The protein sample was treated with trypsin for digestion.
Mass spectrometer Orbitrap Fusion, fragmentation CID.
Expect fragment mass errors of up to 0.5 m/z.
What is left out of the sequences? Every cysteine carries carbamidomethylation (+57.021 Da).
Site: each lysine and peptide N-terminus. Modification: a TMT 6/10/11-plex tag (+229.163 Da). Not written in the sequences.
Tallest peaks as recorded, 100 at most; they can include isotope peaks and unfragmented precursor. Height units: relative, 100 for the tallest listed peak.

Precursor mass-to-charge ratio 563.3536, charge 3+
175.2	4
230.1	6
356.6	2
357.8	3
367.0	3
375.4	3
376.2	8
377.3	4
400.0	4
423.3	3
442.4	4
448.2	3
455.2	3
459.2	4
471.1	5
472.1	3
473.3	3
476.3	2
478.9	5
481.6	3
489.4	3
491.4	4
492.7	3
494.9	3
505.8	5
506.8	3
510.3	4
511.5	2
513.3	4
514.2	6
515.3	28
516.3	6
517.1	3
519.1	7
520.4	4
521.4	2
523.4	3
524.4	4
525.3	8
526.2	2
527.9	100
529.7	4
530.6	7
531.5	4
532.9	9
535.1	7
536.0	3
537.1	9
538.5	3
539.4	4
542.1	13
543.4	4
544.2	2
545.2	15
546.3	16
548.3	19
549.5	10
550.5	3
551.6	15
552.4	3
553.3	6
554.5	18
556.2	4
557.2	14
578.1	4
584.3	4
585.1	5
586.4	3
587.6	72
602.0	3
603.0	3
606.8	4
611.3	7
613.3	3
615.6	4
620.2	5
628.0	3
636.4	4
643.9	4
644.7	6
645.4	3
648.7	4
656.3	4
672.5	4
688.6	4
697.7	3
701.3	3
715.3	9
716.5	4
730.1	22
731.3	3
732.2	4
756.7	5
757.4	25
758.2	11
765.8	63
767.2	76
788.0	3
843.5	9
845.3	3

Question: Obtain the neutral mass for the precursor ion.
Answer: Neutral mass = 3 × (m/z − 1.00728) = 1687.039 Da.

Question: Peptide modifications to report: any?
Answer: Negative.

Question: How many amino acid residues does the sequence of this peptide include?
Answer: A total of 11 residues.

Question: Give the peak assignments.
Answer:
- 587.6: y8++
- 515.3: b3+
- 757.4: b10++
- 843.5: b6+
- 516.3: b3+ isotope
- 175.2: y1+

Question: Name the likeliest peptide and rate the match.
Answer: GLDSQLISLKR
Confidence: 99%
Alternatives: none found

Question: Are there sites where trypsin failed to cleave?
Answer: 1, located after K10.

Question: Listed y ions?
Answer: y1 and y8.